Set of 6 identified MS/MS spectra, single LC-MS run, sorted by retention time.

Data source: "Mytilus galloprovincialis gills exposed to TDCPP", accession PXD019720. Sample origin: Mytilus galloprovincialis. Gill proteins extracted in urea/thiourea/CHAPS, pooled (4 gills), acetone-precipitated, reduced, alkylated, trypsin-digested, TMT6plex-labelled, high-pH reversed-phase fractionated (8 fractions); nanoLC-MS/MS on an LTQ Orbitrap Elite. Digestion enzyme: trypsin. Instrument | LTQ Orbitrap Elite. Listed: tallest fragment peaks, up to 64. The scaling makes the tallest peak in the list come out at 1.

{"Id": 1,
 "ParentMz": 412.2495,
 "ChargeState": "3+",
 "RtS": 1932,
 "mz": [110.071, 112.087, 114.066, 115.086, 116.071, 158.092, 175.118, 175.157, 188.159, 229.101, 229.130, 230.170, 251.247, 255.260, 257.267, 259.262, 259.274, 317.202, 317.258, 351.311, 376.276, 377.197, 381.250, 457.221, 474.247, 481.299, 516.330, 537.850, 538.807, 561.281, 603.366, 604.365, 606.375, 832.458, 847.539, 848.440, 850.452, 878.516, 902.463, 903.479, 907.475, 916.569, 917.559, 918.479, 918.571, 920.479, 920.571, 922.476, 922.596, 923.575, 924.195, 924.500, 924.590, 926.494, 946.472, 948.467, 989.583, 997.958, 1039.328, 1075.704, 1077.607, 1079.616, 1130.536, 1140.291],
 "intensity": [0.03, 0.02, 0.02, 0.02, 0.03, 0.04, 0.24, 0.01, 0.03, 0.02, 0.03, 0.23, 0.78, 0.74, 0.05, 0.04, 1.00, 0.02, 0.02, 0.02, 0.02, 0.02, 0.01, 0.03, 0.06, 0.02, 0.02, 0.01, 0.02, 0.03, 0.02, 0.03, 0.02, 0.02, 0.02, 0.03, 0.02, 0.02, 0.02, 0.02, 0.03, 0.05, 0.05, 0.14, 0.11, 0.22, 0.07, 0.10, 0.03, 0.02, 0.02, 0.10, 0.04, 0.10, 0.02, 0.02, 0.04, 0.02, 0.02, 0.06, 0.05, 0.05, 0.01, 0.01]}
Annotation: y1 +R 175.118, y3 +MA 377.197, y4 +P 474.247, y5 +S 561.281, b1 +[TMT6plex]-S 317.202, b3^2 +K[TMT6plex]S 381.250, b5 +PM 989.583, y1-17 158.092, y2-17 229.130, y4-17 457.221, imm. R-17 112.087, whole tag 230.170
ID: [TMT6plex]-SK[TMT6plex]SPMAR - good, 90%
PTMs: a TMT 6/10/11-plex tag on the N-terminus and a TMT 6/10/11-plex tag on K2; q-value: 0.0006

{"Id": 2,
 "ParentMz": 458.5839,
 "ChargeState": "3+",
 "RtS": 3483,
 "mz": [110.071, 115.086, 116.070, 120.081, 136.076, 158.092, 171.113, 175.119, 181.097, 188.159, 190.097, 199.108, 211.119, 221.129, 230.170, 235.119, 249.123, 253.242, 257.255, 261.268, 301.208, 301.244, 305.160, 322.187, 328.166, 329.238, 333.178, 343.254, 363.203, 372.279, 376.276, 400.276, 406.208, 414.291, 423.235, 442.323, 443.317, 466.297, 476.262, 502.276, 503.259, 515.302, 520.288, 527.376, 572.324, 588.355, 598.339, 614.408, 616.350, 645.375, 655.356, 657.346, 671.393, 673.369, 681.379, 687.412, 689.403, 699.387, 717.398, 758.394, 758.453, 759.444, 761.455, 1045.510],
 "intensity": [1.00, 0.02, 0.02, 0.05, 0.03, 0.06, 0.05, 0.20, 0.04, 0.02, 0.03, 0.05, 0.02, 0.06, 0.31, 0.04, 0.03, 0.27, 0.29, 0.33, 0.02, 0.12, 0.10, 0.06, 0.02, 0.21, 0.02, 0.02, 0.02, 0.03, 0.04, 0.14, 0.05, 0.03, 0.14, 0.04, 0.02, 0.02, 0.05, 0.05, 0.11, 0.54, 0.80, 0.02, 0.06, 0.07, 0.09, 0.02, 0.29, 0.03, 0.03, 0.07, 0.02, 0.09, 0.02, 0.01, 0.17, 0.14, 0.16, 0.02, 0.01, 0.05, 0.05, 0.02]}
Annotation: y1 +R 175.119, y2 +F 322.187, y3 +T 423.235, y4 +P 520.288, y5 +H 657.346, y6 +T 758.394, y9 +ADT 1045.510, b1 +[TMT6plex]-V 329.238, b2 +A 400.276, b3 +D 515.302, b4 +T 616.350, b5 +T 717.398, b7^2 +HP 476.262, y1-17 158.092, y2-17 305.160, y3-17 406.208, y4-18 502.276, y4-17 503.259, b4-18 598.339, b5-18 699.387, a1 301.244, a2 372.279, a4 588.355, a5 689.403, int. PT-28 171.113, int. PT-18 181.097, int. PT 199.108, int. TF-28 221.129, int. HP 235.119, int. TF 249.123, imm. H 110.071, imm. F 120.081, whole tag 230.170
ID: [TMT6plex]-VADTTHPTFR - firm, 99%
PTMs: a TMT 6/10/11-plex tag on the N-terminus; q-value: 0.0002

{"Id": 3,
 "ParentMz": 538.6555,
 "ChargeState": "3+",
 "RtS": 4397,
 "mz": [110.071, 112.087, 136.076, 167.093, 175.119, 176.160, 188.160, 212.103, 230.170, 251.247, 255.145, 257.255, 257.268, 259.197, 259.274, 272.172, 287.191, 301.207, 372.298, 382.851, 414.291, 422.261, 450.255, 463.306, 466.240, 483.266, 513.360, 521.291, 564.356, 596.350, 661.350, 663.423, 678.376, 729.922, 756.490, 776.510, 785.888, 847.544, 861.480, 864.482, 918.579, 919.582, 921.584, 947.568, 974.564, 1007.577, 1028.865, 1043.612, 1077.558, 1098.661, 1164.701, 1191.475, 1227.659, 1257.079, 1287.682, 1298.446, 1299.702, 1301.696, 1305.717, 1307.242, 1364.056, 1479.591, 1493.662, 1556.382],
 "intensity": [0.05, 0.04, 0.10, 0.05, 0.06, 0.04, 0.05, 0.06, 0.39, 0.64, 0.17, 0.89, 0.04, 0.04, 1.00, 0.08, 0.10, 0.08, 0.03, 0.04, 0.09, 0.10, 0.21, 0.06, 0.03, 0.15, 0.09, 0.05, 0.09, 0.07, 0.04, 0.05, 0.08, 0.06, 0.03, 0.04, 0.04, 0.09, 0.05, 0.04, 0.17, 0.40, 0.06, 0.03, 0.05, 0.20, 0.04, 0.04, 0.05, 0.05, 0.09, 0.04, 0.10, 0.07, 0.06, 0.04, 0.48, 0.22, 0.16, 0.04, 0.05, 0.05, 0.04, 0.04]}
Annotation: y1 +R 175.119, y2 +P 272.172, y4 +PN 483.266, y5 +L 596.350, y8 +PNK[TMT6plex] 1164.701, b1 +[TMT6plex]-G 287.191, b2 +Y 450.255, b4 +PN 661.350, y2-17 255.145, y4-17 466.240, a1 259.197, a2 422.261, imm. R-17 112.087, imm. Y 136.076, whole tag 230.170
ID: [TMT6plex]-GYPNK[TMT6plex]LPNPR - firm, 99%
PTMs: a TMT 6/10/11-plex tag on the N-terminus and a TMT 6/10/11-plex tag on K5; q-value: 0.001

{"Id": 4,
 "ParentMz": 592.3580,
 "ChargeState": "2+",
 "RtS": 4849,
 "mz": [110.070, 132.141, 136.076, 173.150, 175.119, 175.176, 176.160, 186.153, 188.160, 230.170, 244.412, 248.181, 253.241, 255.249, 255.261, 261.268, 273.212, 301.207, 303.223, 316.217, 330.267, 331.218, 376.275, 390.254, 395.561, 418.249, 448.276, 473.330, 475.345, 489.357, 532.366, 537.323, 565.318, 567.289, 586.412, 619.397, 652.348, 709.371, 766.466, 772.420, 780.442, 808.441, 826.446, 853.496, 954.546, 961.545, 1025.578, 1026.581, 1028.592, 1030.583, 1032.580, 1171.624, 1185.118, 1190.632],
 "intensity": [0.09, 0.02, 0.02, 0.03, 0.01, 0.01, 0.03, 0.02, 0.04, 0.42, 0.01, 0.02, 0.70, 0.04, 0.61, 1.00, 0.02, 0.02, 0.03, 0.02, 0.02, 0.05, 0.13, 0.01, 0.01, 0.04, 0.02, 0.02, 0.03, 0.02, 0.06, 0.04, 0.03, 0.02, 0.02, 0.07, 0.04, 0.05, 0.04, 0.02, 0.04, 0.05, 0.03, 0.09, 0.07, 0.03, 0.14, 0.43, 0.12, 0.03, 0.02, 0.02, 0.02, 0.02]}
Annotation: y1 +K[TMT6plex] 376.275, y2 +V 475.345, y3 +G 532.366, y4 +S 619.397, y5 +F 766.466, y6 +S 853.496, b1 +[TMT6plex]-T 331.218, b2 +S 418.249, b3 +F 565.318, b4 +S 652.348, b5 +G 709.371, b6 +V 808.441, a1 303.223, a2 390.254, a3 537.323, a6 780.442, whole tag 230.170
ID: [TMT6plex]-TSFSGVK[TMT6plex] - firm, 99%
PTMs: a TMT 6/10/11-plex tag on the N-terminus and a TMT 6/10/11-plex tag on K7; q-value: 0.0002

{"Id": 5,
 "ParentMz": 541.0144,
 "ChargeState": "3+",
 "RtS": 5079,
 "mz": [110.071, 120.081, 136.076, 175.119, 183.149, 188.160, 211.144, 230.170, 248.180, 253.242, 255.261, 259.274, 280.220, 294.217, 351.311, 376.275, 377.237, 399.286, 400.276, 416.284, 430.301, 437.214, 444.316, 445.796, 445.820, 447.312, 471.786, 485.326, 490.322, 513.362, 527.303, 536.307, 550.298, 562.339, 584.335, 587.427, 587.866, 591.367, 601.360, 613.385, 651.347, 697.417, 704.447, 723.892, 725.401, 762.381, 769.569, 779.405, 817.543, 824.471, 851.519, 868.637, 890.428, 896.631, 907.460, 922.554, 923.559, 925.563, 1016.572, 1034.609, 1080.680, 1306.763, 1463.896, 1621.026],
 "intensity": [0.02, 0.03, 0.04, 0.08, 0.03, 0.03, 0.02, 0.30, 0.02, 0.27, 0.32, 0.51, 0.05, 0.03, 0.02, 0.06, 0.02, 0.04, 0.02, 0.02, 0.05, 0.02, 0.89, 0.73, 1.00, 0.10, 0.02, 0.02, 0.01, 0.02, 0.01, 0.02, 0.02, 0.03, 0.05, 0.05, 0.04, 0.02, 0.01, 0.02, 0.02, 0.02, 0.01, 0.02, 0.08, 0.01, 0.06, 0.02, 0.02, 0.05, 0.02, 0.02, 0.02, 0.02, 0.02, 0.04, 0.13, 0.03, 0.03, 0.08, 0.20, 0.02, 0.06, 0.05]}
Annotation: y1 +K[TMT6plex] 376.275, y2 +A 447.312, y3 +D 562.339, y4 +Y 725.401, y5 +V 824.471, y7 +PI 1034.609, b1 +[TMT6plex]-K[TMT6plex] 587.427, b1^2 294.217, b3^2 +PI 399.286, b4 +V 896.631, b6^2 +YD 587.866, a3 769.569, a4 868.637, prec 1621.026, imm. Y 136.076, whole tag 230.170
ID: [TMT6plex]-K[TMT6plex]PIVYDAK[TMT6plex] - good, 90%
PTMs: a TMT 6/10/11-plex tag on the N-terminus, a TMT 6/10/11-plex tag on K1 and a TMT 6/10/11-plex tag on K8; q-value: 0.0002

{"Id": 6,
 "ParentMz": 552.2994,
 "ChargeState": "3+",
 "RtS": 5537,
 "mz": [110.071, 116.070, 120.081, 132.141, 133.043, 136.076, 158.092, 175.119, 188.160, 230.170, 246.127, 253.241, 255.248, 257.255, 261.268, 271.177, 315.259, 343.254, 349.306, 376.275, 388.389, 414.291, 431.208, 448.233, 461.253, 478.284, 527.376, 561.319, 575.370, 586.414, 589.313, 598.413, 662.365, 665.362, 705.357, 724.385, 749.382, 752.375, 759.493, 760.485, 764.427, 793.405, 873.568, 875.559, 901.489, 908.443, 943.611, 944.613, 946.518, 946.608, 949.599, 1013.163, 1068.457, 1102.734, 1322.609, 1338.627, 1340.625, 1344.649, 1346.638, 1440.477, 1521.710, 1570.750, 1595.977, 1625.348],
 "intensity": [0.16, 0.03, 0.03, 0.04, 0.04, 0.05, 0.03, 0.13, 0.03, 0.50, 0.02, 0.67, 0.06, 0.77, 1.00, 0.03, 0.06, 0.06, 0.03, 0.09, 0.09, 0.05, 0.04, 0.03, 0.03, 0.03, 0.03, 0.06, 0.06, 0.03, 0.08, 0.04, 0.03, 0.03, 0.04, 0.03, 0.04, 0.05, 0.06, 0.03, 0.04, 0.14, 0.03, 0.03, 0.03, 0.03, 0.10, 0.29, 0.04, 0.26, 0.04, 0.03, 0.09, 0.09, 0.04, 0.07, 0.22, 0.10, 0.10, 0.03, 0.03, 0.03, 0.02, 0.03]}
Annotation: y1 +R 175.119, y3 +C[Carbamidomethyl]L 448.233, y4 +I 561.319, y5 +T 662.365, y6 +M 793.405, y8 +C[Carbamidomethyl]D 1068.457, y1-17 158.092, y2-17 271.177, y3-17 431.208, imm. C(cam) 133.043, whole tag 230.170
ID: [TMT6plex]-K[TMT6plex]C[Carbamidomethyl]DMTIC[Carbamidomethyl]LR - good, 90%
PTMs: a TMT 6/10/11-plex tag on the N-terminus, a TMT 6/10/11-plex tag on K1, carbamidomethylation on C2 and carbamidomethylation on C7; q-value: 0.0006